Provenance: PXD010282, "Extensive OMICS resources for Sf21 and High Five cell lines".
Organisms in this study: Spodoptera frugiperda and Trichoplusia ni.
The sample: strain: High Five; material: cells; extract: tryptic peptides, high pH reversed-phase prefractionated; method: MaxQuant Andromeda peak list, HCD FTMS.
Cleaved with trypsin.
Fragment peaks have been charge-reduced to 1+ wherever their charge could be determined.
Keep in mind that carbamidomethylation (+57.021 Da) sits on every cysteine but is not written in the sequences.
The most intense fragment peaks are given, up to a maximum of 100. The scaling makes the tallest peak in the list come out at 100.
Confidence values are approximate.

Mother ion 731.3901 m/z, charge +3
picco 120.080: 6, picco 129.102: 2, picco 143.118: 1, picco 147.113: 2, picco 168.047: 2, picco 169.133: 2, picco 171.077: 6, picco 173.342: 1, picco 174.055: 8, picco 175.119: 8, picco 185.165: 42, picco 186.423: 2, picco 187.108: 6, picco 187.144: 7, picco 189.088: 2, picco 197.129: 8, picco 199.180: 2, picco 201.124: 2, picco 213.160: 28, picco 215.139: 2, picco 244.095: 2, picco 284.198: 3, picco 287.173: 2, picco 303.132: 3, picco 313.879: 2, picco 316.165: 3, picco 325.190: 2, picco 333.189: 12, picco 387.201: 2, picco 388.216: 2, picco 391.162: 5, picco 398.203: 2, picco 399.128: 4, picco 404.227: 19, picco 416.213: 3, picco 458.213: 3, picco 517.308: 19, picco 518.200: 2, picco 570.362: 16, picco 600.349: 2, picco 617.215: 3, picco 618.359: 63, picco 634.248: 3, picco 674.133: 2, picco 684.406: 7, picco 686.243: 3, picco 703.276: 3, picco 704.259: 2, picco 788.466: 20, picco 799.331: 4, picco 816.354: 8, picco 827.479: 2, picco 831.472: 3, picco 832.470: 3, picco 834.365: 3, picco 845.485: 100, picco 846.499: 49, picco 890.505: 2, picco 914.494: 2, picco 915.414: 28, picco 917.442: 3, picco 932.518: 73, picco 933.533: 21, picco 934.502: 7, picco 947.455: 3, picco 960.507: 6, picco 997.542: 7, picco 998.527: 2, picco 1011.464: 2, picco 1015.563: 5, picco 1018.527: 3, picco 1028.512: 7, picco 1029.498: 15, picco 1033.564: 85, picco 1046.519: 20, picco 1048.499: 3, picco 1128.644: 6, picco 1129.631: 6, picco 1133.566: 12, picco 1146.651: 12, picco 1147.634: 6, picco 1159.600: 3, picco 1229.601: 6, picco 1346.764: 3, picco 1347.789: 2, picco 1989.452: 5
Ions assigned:
* 120.080 = Imm-F
* 171.077 = TS-H2O internal
* 175.119 = y1
* 185.165 = a2
* 187.144 = LT-CO internal
* 189.088 = TS internal
* 197.129 = LT-H2O internal
* 201.124 = SL internal
* 213.160 = b2
* 215.139 = LT internal
* 244.095 = NE internal
* 284.198 = b3
* 303.132 = TSGG internal
* 316.165 = y3-NH3
* 333.189 = y3
* 387.201 = y4-NH3
* 391.162 = AGFD internal
* 404.227 = y4
* 517.308 = y5
* 600.349 = y6-H2O
* 618.359 = y6
* 788.466 = y8
* 827.479 = y9-H2O
* 845.485 = y9
* 915.414 = b9-H2O
* 932.518 = y10
* 1015.563 = y11-H2O
* 1018.527 = a10
* 1028.512 = b10-H2O
* 1029.498 = b10-NH3
* 1033.564 = y11
* 1046.519 = b10
* 1128.644 = y12-H2O
* 1129.631 = y12-NH3
* 1146.651 = y12
* 1159.600 = b11
* 1346.764 = y14
Rank 1: IVAGFDNESLLTSGGLTIAGTR [0.99]
Modifications: none; Elemental formula: C95H158N26O33; Calculated monoisotopic mass: 2191.1485 Da; Bond coverage: 13 of 21; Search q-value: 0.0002; Source protein: Profilin (LOC113493455, A0A7E5VG37); Protein positions: 46-67; Order not fixed by the main ion series: I1-V2, G4-E8, S9-L10, G15-L16, G20-T21